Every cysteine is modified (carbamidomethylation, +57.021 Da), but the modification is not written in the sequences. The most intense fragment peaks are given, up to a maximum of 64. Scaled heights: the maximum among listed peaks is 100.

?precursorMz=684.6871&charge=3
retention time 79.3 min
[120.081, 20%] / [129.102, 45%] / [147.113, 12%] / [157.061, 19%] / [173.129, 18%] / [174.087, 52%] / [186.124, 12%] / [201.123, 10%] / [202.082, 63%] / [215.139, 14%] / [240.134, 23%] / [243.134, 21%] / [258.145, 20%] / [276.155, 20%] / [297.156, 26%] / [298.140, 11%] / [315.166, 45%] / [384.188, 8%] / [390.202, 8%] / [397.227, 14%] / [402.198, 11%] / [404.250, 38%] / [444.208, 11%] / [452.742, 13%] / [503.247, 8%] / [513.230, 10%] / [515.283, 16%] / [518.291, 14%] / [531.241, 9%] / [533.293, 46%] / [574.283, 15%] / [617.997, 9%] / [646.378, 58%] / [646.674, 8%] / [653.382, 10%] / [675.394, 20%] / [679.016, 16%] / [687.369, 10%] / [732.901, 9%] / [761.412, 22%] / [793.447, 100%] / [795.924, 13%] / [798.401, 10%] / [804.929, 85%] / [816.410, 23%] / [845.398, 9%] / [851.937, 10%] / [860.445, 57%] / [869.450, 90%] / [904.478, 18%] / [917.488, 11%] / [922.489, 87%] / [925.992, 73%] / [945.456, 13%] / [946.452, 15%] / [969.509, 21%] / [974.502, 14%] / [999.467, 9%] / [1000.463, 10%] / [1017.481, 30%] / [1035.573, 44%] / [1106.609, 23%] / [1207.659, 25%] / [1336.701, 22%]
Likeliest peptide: NSLESGKETALEFLEKEK [99%]
Modified residues: none; Formula: C89H146N22O33; Mass error: -1.4 ppm; Intensity explained: 88%; From protein: Structural maintenance of chromosomes protein 4 (SMC4, Q12267); Residues: 369-386; Order not shown by the fragments: none
Peak identities: 120.08: F immonium, 129.10: y1-H2O, 147.11: y1, 173.13: int. SL-CO, 174.09: a2, 186.12: int. GK, 201.12: int. SL, 202.08: b2, 215.14: int. LE-CO, 243.13: int. LE, 258.15: y2-H2O, 276.16: y2, 297.16: b3-H2O, 298.14: b3-NH3, 315.17: b3, 390.20: int. LEF, 397.23: y6^2, 402.20: int. ESGK, 404.25: y3, 444.21: b4, 452.74: y7-H2O^2, 503.25: a5, 513.23: b5-H2O, 515.28: y4-H2O, 518.29: y8^2, 531.24: b5, 533.29: y4, 646.38: y5, 646.67: y17^3, 679.02: precursor-NH3^3, 732.90: y12^2, 761.41: y13^2, 793.45: y6, 795.92: y14-H2O^2, 804.93: y14^2, 845.40: b8, 860.45: y15-H2O^2, 869.45: y15^2, 904.48: y7-H2O, 922.49: y7, 925.99: y16^2, 946.45: b9, 969.51: y17^2, 999.47: b10-H2O, 1000.46: b10-NH3, 1017.48: b10, 1035.57: y8, 1106.61: y9, 1207.66: y10, 1336.70: y11

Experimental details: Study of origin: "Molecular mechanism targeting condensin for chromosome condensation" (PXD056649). In terms of species, the sample is from Saccharomyces cerevisiae. Recorded for this sample: material: recombinant full-length Sgo1 with condensin holo-complex; treatment: BS3 crosslinking; extract: gel band, GluC then trypsin digest. The proteins were cleaved with trypsin. The instrument used was Orbitrap Fusion Lumos.